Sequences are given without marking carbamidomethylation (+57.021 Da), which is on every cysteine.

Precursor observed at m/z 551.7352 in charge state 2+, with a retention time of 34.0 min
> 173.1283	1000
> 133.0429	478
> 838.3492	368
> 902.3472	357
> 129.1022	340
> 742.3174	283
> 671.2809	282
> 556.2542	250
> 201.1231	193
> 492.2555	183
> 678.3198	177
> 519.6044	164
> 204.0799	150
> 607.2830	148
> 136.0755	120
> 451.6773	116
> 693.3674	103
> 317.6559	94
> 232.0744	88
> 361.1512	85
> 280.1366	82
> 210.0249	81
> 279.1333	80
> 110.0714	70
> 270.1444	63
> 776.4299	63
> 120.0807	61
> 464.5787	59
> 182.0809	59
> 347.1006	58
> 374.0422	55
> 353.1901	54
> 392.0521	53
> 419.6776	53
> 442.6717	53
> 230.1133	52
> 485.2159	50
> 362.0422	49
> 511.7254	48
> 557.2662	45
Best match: SLCADARM[Oxidation]Y
Reliability: 99%
Modifications: oxidation on M8; Calculated mass: 1101.4583 Da; Backbone bonds with an ion: 6 of 8; From protein: Myelin proteolipid protein (PLP1, P60201); Residues: 199-207; Taxon: Homo sapiens; Precursor neutral mass: 1101.456 Da; Termini: one end was not made by the enzyme; Residues the ladder does not order: S1-L2, R7-M8
Peak assignments:
182.08	y1
485.22	y3
556.25	y4
671.28	y5
742.32	y6
902.35	y7
451.68	y7(2+)
201.12	b2
361.15	b3
492.26	y4-CH4SO
607.28	y5-CH4SO
678.32	y6-CH4SO
838.35	y7-CH4SO
419.68	y7-CH4SO(2+)
442.67	y7-H2O(2+)
173.13	a2
204.08	CA-CO internal
232.07	CA internal
347.10	CAD internal
133.04	Imm-C(cam)
136.08	Imm-Y

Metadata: The material is from Homo sapiens. Proteins were digested with chymotrypsin. Peptides were fragmented with HCD and the spectra were recorded on Q Exactive Plus.